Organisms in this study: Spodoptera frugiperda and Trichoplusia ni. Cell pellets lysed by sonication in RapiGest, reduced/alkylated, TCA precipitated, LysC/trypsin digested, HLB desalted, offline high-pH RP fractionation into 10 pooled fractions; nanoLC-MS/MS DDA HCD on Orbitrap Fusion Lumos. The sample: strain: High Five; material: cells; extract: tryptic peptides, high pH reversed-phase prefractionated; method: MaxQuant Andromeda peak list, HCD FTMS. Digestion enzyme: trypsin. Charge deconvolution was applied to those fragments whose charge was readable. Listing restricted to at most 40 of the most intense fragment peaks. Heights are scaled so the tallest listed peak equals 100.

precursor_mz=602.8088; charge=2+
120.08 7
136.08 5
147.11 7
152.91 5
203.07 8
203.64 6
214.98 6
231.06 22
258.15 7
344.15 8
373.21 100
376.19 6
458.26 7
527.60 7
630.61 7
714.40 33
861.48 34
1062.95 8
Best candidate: DDLFDIIPEK [99%]
Formula: C55H85N11O19
Matched intensity: 82%
Bond coverage: 5 of 9
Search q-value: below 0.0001
Order taken from the database: D5-I7, P8-E9
Peak annotations: 147.11 [y1 +K]; 373.21 [y3 +PE]; 714.40 [y6 +DII]; 861.48 [y7 +F]; 231.06 [b2 +DD]; 344.15 [b3 +L]; 258.15 [y2-H2O]; 203.07 [a2]; 376.19 [int(DLF)]; 120.08 [imm(F)]